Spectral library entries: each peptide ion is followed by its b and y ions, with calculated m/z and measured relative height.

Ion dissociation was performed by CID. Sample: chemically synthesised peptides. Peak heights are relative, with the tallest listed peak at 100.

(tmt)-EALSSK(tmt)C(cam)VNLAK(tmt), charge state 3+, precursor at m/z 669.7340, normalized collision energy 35
824.9946 = 100 (y(11)²⁺)
617.8469 = 83 (b(7)²⁺)
724.4026 = 81 (b(9)²⁺)
376.2757 = 65 (y(1))
816.4632 = 62 (b(11)²⁺)
732.9341 = 61 (y(9)²⁺)
447.3128 = 57 (y(2))
789.4761 = 52 (y(10)²⁺)
780.9446 = 49 (b(10)²⁺)
689.4180 = 42 (y(8)²⁺)
543.3340 = 36 (b(3))
537.8316 = 28 (b(6)²⁺)
674.4398 = 28 (y(4))
359.2128 = 27 (b(1))
645.9020 = 26 (y(7)²⁺)
773.5082 = 21 (y(5))
933.5389 = 20 (y(6))
560.3969 = 16 (y(3))
430.2499 = 14 (b(2))
717.3980 = 9 (b(5))
1333.7550 = 4 (b(8))
1447.7980 = 4 (b(9))
630.3660 = 3 (b(4))
1290.7968 = 2 (y(7))
387.2578 = 1 (y(5)²⁺)

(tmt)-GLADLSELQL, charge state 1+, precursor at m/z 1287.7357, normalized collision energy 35
586.3398 = 100 (b(4))
915.4985 = 67 (b(7))
1028.5825 = 53 (b(8))
1156.6411 = 37 (b(9))
699.4238 = 29 (b(5))
786.4559 = 24 (b(6))
1001.5513 = 20 (y(9))
888.4673 = 18 (y(8))
471.3128 = 12 (b(3))
400.2757 = 8 (b(2))

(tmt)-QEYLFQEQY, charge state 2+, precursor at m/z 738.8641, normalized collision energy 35
910.4872 = 100 (b(5))
763.4188 = 96 (b(4))
1038.5458 = 96 (b(6))
1167.5884 = 65 (b(7))
714.3093 = 38 (y(5))
567.2409 = 33 (y(4))
650.3347 = 33 (b(3))
310.1397 = 16 (y(2))
827.3934 = 16 (y(6))
487.2714 = 13 (b(2))
439.1823 = 11 (y(3))
990.4567 = 7 (y(7))
358.2288 = 4 (b(1))
1119.4993 = 4 (y(8))

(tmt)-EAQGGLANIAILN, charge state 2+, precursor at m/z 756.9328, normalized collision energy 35
1267.7208 = 100 (b(11))
1083.6157 = 80 (y(11))
1154.6528 = 80 (y(12))
856.4726 = 40 (b(7))
785.4355 = 33 (b(6))
970.5155 = 33 (b(8))
430.2499 = 27 (b(2))
246.1448 = 20 (y(2))
359.2128 = 20 (b(1))
728.4301 = 20 (y(7))
558.3085 = 13 (b(3))
657.3930 = 13 (y(6))
672.3514 = 7 (b(5))
955.5571 = 7 (y(10))

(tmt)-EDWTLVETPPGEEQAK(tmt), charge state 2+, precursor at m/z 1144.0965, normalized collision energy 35
1084.5836 = 100 (y(8))
1203.6095 = 44 (b(8))
1185.6312 = 43 (y(9))
1102.5618 = 38 (b(7))
973.5192 = 35 (b(6))
874.4508 = 26 (b(5))
1314.6738 = 21 (y(10))
474.2397 = 19 (b(2))
1413.7423 = 15 (y(11))
987.5308 = 14 (y(7))
761.3668 = 12 (b(4))
890.4781 = 11 (y(6))
1526.8263 = 7 (y(12))
1813.9534 = 7 (y(14))
660.3190 = 6 (b(3))
704.4140 = 6 (y(4))
1627.8740 = 5 (y(13))
575.3714 = 4 (y(3))
376.2757 = 3 (y(1))
359.2128 = 2 (b(1))
447.3128 = 2 (y(2))
1583.7791 = 2 (b(12))
1300.6622 = 1 (b(9))
1712.8217 = 1 (b(13))
1911.9174 = 1 (b(15))
1928.9803 = 1 (y(15))

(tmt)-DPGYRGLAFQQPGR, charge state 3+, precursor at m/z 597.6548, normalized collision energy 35
723.8837 = 100 (y(13)²⁺)
345.1971 = 21 (b(1))
732.3787 = 5 (y(6))
667.8564 = 1 (b(10)²⁺)
808.9228 = 1 (b(13)²⁺)
818.4358 = 1 (b(5))
973.5214 = 1 (y(9))

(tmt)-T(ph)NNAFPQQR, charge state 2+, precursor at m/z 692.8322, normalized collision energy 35
528.2889 = 100 (y(4))
857.3756 = 71 (b(5))
675.3573 = 68 (y(5))
974.4802 = 51 (y(8))
710.3072 = 25 (b(4))
411.1842 = 18 (b(1))
639.2701 = 17 (b(3))
746.3944 = 16 (y(6))
860.4373 = 14 (y(7))
303.1775 = 8 (y(2))
1210.5455 = 7 (b(8))
1082.4869 = 6 (b(7))
525.2272 = 4 (b(2))
431.2361 = 1 (y(3))
954.4283 = 1 (b(6))

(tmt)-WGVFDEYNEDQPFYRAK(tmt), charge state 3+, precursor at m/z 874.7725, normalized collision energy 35
569.8322 = 100 (y(7)²⁺)
1484.6532 = 56 (b(10))
834.4348 = 30 (b(5))
1104.0339 = 27 (y(16)²⁺)
894.9413 = 21 (y(12)²⁺)
1025.9890 = 18 (y(14)²⁺)
963.4774 = 13 (b(6))
505.8029 = 11 (y(6)²⁺)
627.3456 = 11 (y(8)²⁺)
830.4200 = 10 (y(11)²⁺)
1010.5984 = 10 (y(6))
447.3128 = 9 (y(2))
572.3394 = 9 (b(3))
376.2757 = 7 (y(1))
719.4078 = 7 (b(4))
748.8884 = 7 (y(10)²⁺)
952.4548 = 7 (y(13)²⁺)
416.2495 = 6 (b(1))
473.2710 = 6 (b(2))
1075.5232 = 6 (y(15)²⁺)
1126.5406 = 6 (b(7))
1138.6571 = 6 (y(7))
1124.0209 = 5 (b(16)²⁺)
1369.6262 = 5 (b(9))
1240.5836 = 4 (b(8))
1612.7117 = 4 (b(11))
913.5457 = 3 (y(5))
1088.5023 = 3 (b(15)²⁺)
457.2765 = 2 (y(5)²⁺)
603.4139 = 2 (y(3))
691.8669 = 2 (y(9)²⁺)
766.4773 = 2 (y(4))
1253.6840 = 1 (y(8))

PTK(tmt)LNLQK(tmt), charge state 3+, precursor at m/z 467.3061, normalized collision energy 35
504.3343 = 100 (y(2))
376.2757 = 55 (y(1))
617.4184 = 48 (y(3))
448.7920 = 47 (b(6)²⁺)
392.2499 = 31 (b(5)²⁺)
335.2285 = 21 (b(4)²⁺)
278.6864 = 17 (b(3)²⁺)
601.4053 = 17 (y(6)²⁺)
556.3656 = 12 (b(3))
731.4613 = 12 (y(4))
422.7763 = 10 (y(5)²⁺)
512.8213 = 10 (b(7)²⁺)
651.9291 = 8 (y(7)²⁺)
669.4497 = 7 (b(4))
309.2128 = 5 (y(3)²⁺)
366.2343 = 4 (y(4)²⁺)
199.1077 = 3 (b(2))
783.4926 = 3 (b(5))
252.6708 = 2 (y(2)²⁺)
844.5453 = 1 (y(5))

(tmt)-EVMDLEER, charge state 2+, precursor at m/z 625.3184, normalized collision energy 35
704.3486 = 100 (b(4))
546.2882 = 81 (y(4))
946.4753 = 60 (b(6))
304.1616 = 35 (y(2))
1075.5179 = 24 (b(7))
817.4327 = 15 (b(5))
891.4241 = 11 (y(7))
359.2128 = 10 (b(1))
458.2812 = 8 (b(2))
589.3217 = 6 (b(3))
792.3557 = 6 (y(6))
331.1612 = 3 (y(5)²⁺)
661.3151 = 3 (y(5))
433.2041 = 2 (y(3))

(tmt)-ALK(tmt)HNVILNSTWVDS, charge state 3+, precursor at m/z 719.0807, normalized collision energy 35
607.2722 = 100 (y(5))
918.5485 = 58 (b(12)²⁺)
825.5088 = 55 (b(11)²⁺)
968.0826 = 25 (b(13)²⁺)
731.4689 = 18 (b(9)²⁺)
617.9055 = 16 (b(7)²⁺)
674.4474 = 14 (b(8)²⁺)
561.3634 = 10 (b(6)²⁺)
774.9849 = 7 (b(10)²⁺)
808.3472 = 7 (y(7))
506.2245 = 2 (y(4))
511.8292 = 2 (b(5)²⁺)
694.3043 = 2 (y(6))
921.4312 = 2 (y(8))
320.1452 = 1 (y(3))
454.8077 = 1 (b(4)²⁺)
908.6082 = 1 (b(4))

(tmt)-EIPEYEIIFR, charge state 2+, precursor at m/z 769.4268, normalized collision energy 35
1066.5568 = 100 (y(8))
359.2128 = 50 (b(1))
472.2969 = 38 (b(2))
990.4982 = 38 (b(6))
548.3555 = 26 (y(4))
698.3922 = 22 (b(4))
1179.6409 = 22 (y(9))
840.4614 = 21 (y(6))
1103.5822 = 16 (b(7))
1216.6663 = 13 (b(8))
861.4556 = 7 (b(5))
1363.7347 = 6 (b(9))
677.3981 = 3 (y(5))
969.5040 = 3 (y(7))
435.2714 = 2 (y(3))
322.1874 = 1 (y(2))
569.3496 = 1 (b(3))